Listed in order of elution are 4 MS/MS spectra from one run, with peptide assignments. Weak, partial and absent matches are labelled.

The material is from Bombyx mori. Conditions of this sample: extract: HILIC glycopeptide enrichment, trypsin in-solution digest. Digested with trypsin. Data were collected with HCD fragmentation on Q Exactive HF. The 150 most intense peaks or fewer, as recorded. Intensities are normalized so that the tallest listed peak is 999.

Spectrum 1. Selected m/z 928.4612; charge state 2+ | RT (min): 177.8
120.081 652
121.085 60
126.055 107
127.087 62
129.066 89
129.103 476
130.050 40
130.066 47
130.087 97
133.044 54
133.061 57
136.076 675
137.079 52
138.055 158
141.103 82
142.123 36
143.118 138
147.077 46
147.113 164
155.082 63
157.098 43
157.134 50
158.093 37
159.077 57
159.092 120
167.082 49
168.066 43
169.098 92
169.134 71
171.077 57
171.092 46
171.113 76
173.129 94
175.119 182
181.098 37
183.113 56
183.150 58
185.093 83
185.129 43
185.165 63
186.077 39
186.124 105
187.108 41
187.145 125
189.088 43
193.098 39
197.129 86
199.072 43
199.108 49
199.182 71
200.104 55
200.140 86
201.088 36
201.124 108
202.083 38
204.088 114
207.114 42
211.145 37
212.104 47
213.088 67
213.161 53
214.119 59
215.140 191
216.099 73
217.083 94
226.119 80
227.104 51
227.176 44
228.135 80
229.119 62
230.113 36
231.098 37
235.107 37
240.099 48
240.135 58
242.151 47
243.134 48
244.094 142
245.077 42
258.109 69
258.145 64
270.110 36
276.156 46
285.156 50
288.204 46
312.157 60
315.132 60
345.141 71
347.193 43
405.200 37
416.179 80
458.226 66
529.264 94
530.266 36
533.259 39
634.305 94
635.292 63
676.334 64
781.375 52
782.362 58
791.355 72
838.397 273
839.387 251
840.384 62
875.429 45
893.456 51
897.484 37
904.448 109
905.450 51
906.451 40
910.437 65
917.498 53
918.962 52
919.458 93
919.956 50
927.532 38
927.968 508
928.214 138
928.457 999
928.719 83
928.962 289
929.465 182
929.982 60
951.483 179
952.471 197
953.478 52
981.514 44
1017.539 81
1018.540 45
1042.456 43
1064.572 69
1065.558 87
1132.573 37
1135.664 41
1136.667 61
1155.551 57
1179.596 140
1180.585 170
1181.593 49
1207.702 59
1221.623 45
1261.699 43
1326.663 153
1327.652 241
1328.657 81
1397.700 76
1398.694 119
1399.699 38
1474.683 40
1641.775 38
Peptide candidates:
#1 ITDQAFDILGFTQEEK picked at isotope +1 [0.30]
#2 ITDQAFDILGFTQ[Deamidated]EEK [0.30]
#3 LTDQAFDILGFTQ[Deamidated]EEK [0.30]
Observed mass: 1854.908 Da (M+1 peak)
Peak assignments (best match):
* 120.081 = imm F
* 121.085 = imm F M+1
* 129.103 = y1-H2O+
* 130.087 = y1-NH3+
* 147.113 = y1+
* 187.145 = a2+
* 197.129 = b2-H2O+
* 215.140 = b2+
* 258.145 = y2-H2O+
* 276.156 = y2+
* 312.157 = b3-H2O+
* 315.132 = internal-DQA
* 345.141 = internal-TDQ
* 405.200 = y3+
* 416.179 = internal-TDQA
* 458.226 = b4+
* 529.264 = b5+
* 530.266 = b5+ M+1
* 533.259 = y4+
* 634.305 = y5+
* 676.334 = b6+
* 781.375 = y6+
* 791.355 = b7+
* 838.397 = y7+
* 904.448 = b8+
* 905.450 = b8+ M+1
* 906.451 = b8+ M+2
* 918.962 = parent-H2O++
* 919.458 = parent-NH3++
* 919.956 = parent-NH3++ M+1
* 927.968 = parent++
* 951.483 = y8+
* 1017.539 = b9+
* 1018.540 = b9+ M+1
* 1064.572 = y9+
* 1179.596 = y10+
* 1221.623 = b11+
* 1326.663 = y11+
* 1397.700 = y12+
* 1398.694 = y12+ M+1
* 1399.699 = y12+ M+2

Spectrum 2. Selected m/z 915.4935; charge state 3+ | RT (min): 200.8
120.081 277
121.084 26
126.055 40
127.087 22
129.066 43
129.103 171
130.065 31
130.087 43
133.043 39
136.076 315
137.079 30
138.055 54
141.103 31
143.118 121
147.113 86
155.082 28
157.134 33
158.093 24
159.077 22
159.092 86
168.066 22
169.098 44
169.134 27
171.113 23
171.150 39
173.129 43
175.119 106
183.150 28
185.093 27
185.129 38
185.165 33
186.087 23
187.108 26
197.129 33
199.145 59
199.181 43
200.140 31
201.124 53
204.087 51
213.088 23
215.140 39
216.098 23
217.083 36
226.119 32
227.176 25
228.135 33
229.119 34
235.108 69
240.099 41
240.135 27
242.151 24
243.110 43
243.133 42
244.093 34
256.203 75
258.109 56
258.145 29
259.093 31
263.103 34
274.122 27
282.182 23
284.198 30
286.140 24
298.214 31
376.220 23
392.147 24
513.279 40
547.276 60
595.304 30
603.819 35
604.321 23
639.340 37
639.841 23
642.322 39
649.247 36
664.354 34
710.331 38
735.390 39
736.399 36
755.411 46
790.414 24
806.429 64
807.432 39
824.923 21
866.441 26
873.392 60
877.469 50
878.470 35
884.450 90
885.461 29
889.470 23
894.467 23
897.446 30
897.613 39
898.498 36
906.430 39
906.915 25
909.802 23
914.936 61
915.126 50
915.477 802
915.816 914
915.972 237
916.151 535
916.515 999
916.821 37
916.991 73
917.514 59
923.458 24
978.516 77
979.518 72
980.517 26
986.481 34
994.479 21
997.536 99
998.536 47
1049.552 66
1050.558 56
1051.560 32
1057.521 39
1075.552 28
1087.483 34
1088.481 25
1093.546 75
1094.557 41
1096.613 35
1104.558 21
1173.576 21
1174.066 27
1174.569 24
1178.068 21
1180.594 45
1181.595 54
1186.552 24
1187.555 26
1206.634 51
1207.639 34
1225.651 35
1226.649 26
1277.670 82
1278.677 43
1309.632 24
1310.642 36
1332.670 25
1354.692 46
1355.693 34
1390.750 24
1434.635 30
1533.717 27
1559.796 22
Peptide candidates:
#1 LIEVSH[Carbamidomethyl]WGNIAIEEVIEIEHTGAK [0.25]
#2 [Carbamidomethyl]-LIEVSHWGNIAIEEVIEIEHTGAK [0.25]
#3 anything else [0.50]
Observed mass: 2743.459 Da
Peak assignments (best match):
* 129.103 = y1-H2O+
* 130.087 = y1-NH3+
* 147.113 = y1+
* 159.092 = imm W
* 199.181 = a2+
* 200.140 = y2-H2O+
* 201.124 = y2-NH3+
* 227.176 = b2+
* 258.145 = y3-NH3+
* 298.214 = internal-IAI
* 376.220 = y4+
* 513.279 = y5+
* 547.276 = b9++
* 595.304 = b10-NH3++
* 603.819 = b10++
* 604.321 = b10++ M+1
* 639.340 = b11++
* 639.841 = b11++ M+1
* 642.322 = y6+
* 755.411 = y7+
* 824.923 = b14++
* 866.441 = y8-H2O+
* 884.450 = y8+
* 885.461 = y8+ M+1
* 909.802 = parent-NH3+++
* 997.536 = y9+
* 998.536 = y9+ M+1
* 1093.546 = b9+
* 1094.557 = b9+ M+1
* 1096.613 = y10+
* 1206.634 = b10+
* 1207.639 = b10+ M+1
* 1225.651 = y11+
* 1226.649 = y11+ M+1
* 1277.670 = b11+
* 1278.677 = b11+ M+1
* 1354.692 = y12+
* 1355.693 = y12+ M+1
* 1390.750 = b12+

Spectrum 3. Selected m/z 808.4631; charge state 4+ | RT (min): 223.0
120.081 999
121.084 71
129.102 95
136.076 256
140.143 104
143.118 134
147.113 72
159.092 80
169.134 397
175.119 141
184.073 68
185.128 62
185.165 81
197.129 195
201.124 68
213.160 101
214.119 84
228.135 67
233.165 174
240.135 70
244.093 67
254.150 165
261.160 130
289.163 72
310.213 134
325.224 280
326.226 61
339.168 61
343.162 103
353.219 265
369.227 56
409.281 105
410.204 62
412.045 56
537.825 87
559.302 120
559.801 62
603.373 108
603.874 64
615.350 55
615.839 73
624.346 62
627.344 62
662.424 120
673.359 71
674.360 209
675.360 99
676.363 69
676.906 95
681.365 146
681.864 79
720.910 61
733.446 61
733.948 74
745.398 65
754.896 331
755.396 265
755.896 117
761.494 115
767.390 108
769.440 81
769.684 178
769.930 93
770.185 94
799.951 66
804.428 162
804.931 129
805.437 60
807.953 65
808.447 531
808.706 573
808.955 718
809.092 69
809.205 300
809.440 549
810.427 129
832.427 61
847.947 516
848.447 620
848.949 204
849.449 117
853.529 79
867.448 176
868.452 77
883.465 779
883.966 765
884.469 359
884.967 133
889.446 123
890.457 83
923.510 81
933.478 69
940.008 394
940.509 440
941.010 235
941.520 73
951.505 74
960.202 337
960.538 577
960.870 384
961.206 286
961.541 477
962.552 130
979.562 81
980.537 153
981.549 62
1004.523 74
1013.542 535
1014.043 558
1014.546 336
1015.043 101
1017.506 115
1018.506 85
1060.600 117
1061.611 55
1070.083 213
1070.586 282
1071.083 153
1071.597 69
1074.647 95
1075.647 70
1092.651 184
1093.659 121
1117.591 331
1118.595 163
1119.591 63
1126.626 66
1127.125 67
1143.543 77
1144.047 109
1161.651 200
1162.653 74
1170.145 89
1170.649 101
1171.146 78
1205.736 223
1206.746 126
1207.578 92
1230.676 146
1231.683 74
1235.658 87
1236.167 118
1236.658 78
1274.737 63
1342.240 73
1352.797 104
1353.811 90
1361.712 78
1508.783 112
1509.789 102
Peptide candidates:
#1 VGPVPVLVMSLLFIASVFMLH[Carbamidomethyl]IWGKYTR [0.60]
#2 VGPVPVLVMSLLFIASVFMLHIWGK[Carbamidomethyl]YTR [0.15]
#3 anything else [0.25]
Observed mass: 3229.823 Da
Peak assignments (best match):
* 120.081 = imm F
* 121.084 = imm F M+1
* 129.102 = a2+
* 136.076 = imm Y
* 159.092 = imm W
* 169.134 = internal-PV-CO
* 175.119 = y1+
* 185.128 = internal-IA
* 185.165 = internal-VL-CO
* 197.129 = internal-PV
* 201.124 = internal-SL
* 213.160 = internal-VL
* 233.165 = internal-LF-CO
* 254.150 = b3+
* 261.160 = internal-LF
* 310.213 = internal-PVL
* 325.224 = a4+
* 326.226 = a4+ M+1
* 353.219 = b4+
* 409.281 = internal-VPVL
* 559.302 = y8++
* 559.801 = y8++ M+1
* 615.839 = y9++
* 624.346 = y5+
* 662.424 = b7+
* 681.365 = y10++
* 681.864 = y10++ M+1
* 754.896 = y11++
* 755.396 = y11++ M+1
* 755.896 = y11++ M+2
* 761.494 = b8+
* 804.428 = y12++
* 804.931 = y12++ M+1
* 805.437 = y12++ M+2
* 810.427 = y6+
* 847.947 = y13++
* 848.447 = y13++ M+1
* 848.949 = y13++ M+2
* 849.449 = y13++ M+3
* 883.465 = y14++
* 883.966 = y14++ M+1
* 884.469 = y14++ M+2
* 884.967 = y14++ M+3
* 923.510 = y7+
* 940.008 = y15++
* 940.509 = y15++ M+1
* 941.010 = y15++ M+2
* 941.520 = y15++ M+3
* 960.202 = y24+++
* 960.538 = y24+++ M+1
* 960.870 = y24+++ M+2
* 961.206 = y24+++ M+3
* 979.562 = b10+
* 1013.542 = y16++
* 1014.043 = y16++ M+1
* 1014.546 = y16++ M+2
* 1015.043 = y16++ M+3
* 1070.083 = y17++
* 1070.586 = y17++ M+1
* 1071.083 = y17++ M+2
* 1074.647 = b11-H2O+
* 1075.647 = b11-H2O+ M+1
* 1092.651 = b11+
* 1093.659 = b11+ M+1
* 1117.591 = y8+
* 1118.595 = y8+ M+1
* 1119.591 = y8+ M+2
* 1126.626 = y18++
* 1127.125 = y18++ M+1
* 1170.145 = y19++
* 1170.649 = y19++ M+1
* 1171.146 = y19++ M+2
* 1205.736 = b12+
* 1206.746 = b12+ M+1
* 1230.676 = y9+
* 1231.683 = y9+ M+1
* 1235.658 = y20++
* 1236.167 = y20++ M+1
* 1236.658 = y20++ M+2
* 1352.797 = b13+
* 1353.811 = b13+ M+1
* 1361.712 = y10+
* 1508.783 = y11+
* 1509.789 = y11+ M+1

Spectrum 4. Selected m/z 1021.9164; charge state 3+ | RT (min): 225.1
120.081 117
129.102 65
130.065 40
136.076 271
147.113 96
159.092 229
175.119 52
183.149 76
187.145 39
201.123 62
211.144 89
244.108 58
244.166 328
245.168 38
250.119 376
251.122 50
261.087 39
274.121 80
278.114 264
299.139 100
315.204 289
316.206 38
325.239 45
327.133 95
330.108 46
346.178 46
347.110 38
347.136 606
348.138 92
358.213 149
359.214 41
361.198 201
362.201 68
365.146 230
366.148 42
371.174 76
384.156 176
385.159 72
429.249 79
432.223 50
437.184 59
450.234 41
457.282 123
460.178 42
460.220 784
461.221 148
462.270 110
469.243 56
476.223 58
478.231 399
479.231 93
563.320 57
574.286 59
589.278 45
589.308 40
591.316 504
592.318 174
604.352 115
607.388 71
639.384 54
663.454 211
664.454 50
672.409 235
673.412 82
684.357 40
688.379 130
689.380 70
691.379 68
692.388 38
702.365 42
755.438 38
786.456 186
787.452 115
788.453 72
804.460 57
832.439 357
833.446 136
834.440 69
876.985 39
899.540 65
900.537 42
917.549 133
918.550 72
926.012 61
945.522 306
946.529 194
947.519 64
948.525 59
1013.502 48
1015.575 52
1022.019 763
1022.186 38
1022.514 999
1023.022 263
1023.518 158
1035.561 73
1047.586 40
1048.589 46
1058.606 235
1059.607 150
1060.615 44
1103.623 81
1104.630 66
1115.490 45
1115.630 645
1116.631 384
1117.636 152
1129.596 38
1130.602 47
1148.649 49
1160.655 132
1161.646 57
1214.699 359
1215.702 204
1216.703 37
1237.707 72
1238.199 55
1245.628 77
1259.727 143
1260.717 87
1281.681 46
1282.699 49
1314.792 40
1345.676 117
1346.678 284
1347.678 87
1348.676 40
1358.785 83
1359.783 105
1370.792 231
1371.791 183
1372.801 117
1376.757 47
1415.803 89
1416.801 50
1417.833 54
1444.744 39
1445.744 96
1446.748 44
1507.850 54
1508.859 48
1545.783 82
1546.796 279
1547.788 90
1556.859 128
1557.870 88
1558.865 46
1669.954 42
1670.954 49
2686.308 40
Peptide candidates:
#1 [Carbamidomethyl]-GYSLIPIFVFSILWGVVGIIC[Carbamidomethyl]PIFAPK [0.75]
#2 anything else [0.25]
Observed mass: 3062.727 Da
Peak assignments:
* 120.081 = imm F
* 129.102 = y1-H2O+
* 136.076 = imm Y
* 147.113 = y1+
* 159.092 = imm W
* 183.149 = internal-IP-CO
* 201.123 = internal-SL
* 211.144 = internal-IP
* 244.108 = internal-WG
* 244.166 = y2+
* 245.168 = y2+ M+1
* 250.119 = a2+
* 251.122 = a2+ M+1
* 274.121 = internal-IC[Carbamidomethyl]
* 278.114 = b2+
* 315.204 = y3+
* 316.206 = y3+ M+1
* 347.136 = b3-H2O+
* 348.138 = b3-H2O+ M+1
* 358.213 = internal-PIF
* 359.214 = internal-PIF M+1
* 365.146 = b3+
* 366.148 = b3+ M+1
* 371.174 = internal-IC[Carbamidomethyl]P
* 429.249 = internal-PIFA
* 450.234 = a4+
* 457.282 = internal-PIFV
* 460.220 = b4-H2O+
* 461.221 = b4-H2O+ M+1
* 462.270 = y4+
* 478.231 = b4+
* 479.231 = b4+ M+1
* 563.320 = a5+
* 591.316 = b5+
* 592.318 = b5+ M+1
* 604.352 = internal-PIFVF
* 672.409 = y6+
* 673.412 = y6+ M+1
* 691.379 = internal-PIFVFS
* 692.388 = internal-PIFVFS M+1
* 832.439 = y7+
* 833.446 = y7+ M+1
* 900.537 = y24+++
* 945.522 = y8+
* 946.529 = y8+ M+1
* 1047.586 = b9+
* 1048.589 = b9+ M+1
* 1058.606 = y9+
* 1059.607 = y9+ M+1
* 1060.615 = y9+ M+2
* 1115.630 = y10+
* 1116.631 = y10+ M+1
* 1117.636 = y10+ M+2
* 1214.699 = y11+
* 1215.702 = y11+ M+1
* 1216.703 = y11+ M+2
* 1281.681 = b11+
* 1370.792 = y13+
* 1371.791 = y13+ M+1
* 1372.801 = y13+ M+2
* 1376.757 = b12-H2O+
* 1507.850 = b13+
* 1508.859 = b13+ M+1
* 1556.859 = y14+
* 1557.870 = y14+ M+1
* 1558.865 = y14+ M+2
* 1669.954 = y15+
* 1670.954 = y15+ M+1